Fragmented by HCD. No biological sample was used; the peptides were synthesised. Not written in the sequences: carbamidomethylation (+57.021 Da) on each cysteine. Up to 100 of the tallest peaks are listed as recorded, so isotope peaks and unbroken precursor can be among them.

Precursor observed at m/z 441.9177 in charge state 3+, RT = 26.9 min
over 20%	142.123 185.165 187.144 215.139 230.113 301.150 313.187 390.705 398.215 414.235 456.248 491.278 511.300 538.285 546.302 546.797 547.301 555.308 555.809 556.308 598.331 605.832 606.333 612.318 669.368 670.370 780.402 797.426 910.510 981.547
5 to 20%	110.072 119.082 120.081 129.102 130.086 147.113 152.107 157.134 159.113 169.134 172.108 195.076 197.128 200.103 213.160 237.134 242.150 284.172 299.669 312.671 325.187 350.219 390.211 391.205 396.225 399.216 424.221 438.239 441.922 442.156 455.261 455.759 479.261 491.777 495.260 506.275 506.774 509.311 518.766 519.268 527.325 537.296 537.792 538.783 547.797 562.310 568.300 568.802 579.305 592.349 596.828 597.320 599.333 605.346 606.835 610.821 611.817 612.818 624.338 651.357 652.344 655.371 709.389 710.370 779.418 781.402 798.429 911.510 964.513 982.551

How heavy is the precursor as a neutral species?
The expression (m/z − 1.00728) × 3 evaluates to 1322.731 Da.

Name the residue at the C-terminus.
Lysine, symbol K.

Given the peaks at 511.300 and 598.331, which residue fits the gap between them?
The gap is 87.031, which matches serine (S), residue mass 87.032.

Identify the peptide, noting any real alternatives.
LTQALQASLNHK 0.99

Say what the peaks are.
ion	m/z
y1	147.11
y2	284.17
y3	398.22
y4	511.30
y5	598.33
y5 2+	299.67
y6	669.37
y7	797.43
y8	910.51
y8 2+	455.76
y9	981.55
y9 2+	491.28
y10 2+	555.31
y11 2+	605.83
b2	215.14
b4	414.24
b6	655.37
y1-H2O	129.10
y1-NH3	130.09
y6-H2O	651.36
y6-NH3	652.34
y7-H2O	779.42
y7-NH3	780.40
y7-H2O 2+	390.21
y7-NH3 2+	390.71
y9-NH3	964.51
y10-H2O 2+	546.30
y10-NH3 2+	546.80
y11-H2O 2+	596.83
y11-NH3 2+	597.32
b2-H2O	197.13
b3-H2O	325.19
b4-H2O	396.23
b5-H2O	509.31
b7-NH3	709.39
a2	187.14
internal QA-CO	172.11
internal QA	200.10
internal TQ	230.11
internal LQ	242.15
internal TQA	301.15
internal QAL	313.19
imm H	110.07
y7-NH3 2+ isotope	391.21
y9 2+ isotope	491.78
y10-NH3 2+ isotope	547.30
y10 2+ isotope	555.81
y10 2+ 2nd isotope	556.31
y5 isotope	599.33
y11 2+ isotope	606.33
y11 2+ 2nd isotope	606.84
y6 isotope	670.37
y7-NH3 isotope	781.40
y7 isotope	798.43
y8 isotope	911.51
y9 isotope	982.55

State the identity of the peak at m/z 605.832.
It is y11 2+ at m/z 605.832: the last 11 residues (TQALQASLNHK), charge 2+.

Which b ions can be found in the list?
b2, b4 and b6.

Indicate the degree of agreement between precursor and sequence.
Error +0.5 ppm vs. calculated m/z 441.9175.

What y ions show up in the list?
y1, y2, y3, y4, y5, y6, y7, y8, y9, y10 and y11.